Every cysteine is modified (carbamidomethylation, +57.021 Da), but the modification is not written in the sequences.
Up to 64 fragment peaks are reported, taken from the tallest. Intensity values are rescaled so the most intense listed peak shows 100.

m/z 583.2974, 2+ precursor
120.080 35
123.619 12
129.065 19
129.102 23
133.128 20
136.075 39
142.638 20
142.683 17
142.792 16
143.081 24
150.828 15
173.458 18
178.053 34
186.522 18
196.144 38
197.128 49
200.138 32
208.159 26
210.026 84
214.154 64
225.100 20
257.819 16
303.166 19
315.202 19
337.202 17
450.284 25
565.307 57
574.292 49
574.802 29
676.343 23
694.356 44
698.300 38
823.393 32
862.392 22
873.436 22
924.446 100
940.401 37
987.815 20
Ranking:
1. QITEEDLEGK[Label:2H(4)] | 99%
Molecular formula: C48H76[2H]4N12O21 | Precursor error: -0.8 ppm | Intensity explained: 43% | Cleavages seen: 7 of 9 | Taxon: Homo sapiens | Measured neutral mass: 1164.580 Da | Residues whose order the peaks leave open: Q1-I2, G9-K10
Assigned peaks:
120.080 35 unassigned
123.619 12 unassigned
129.065 19 unassigned
129.102 23 unassigned
133.128 20 y1-H2O
136.075 39 unassigned
142.638 20 unassigned
142.683 17 unassigned
142.792 16 unassigned
143.081 24 unassigned
150.828 15 unassigned
173.458 18 unassigned
178.053 34 unassigned
186.522 18 unassigned
196.144 38 unassigned
197.128 49 unassigned
200.138 32 unassigned
208.159 26 y2
210.026 84 unassigned
214.154 64 a2
225.100 20 unassigned
257.819 16 unassigned
303.166 19 unassigned
315.202 19 a3
337.202 17 y3
450.284 25 y4
565.307 57 y5
574.292 49 parent-H2O++
574.802 29 unassigned
676.343 23 y6-H2O
694.356 44 y6
698.300 38 b6-H2O
823.393 32 y7
862.392 22 unassigned
873.436 22 unassigned
924.446 100 y8
940.401 37 unassigned
987.815 20 unassigned

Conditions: In terms of species, the sample is from Homo sapiens. Experimental condition: strain: HEK293T; material: cells; extract: FLAG pull-down of PP7-tagged RNA. The digesting enzyme was trypsin. Data were collected with HCD fragmentation on Orbitrap Fusion.